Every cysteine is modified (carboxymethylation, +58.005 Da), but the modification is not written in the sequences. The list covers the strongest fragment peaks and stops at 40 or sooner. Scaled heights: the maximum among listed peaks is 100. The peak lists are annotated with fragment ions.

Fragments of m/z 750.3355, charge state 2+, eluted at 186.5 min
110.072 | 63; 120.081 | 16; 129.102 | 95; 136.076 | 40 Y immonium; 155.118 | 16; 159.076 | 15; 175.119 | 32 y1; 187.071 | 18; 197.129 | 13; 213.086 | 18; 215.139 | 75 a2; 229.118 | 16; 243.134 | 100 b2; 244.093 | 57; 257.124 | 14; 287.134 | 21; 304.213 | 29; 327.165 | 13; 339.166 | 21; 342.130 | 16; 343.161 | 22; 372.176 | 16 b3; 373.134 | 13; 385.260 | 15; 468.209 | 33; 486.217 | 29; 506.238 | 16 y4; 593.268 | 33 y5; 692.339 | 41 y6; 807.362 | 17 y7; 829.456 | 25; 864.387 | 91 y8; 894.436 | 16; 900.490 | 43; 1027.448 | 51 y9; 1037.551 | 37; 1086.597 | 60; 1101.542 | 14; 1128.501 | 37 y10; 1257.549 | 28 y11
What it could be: {"IEETYGDVSGLCR": "99%"}
Molecular formula: C62H98N16O25S
Bonds covered: 9 of 12
Protein: Calcium-transporting ATPase (ATP2B3, A0A2R8P415)

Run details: Species in the dataset: Callithrix jacchus and Mus musculus. Postsynaptic density purified by differential and sucrose gradient centrifugation; reduction, carboxymethylation, desalting, trypsin digestion; nano-LC C18 250 min gradient on Q Exactive HF-X, positive mode, top-10 data-dependent acquisition, label-free quantification. Sample details: health: normal; time: adult; extract: postsynaptic density fraction. Enzyme used for proteolysis: trypsin. Fragmentation by HCD; spectra measured on Q Exactive HF-X.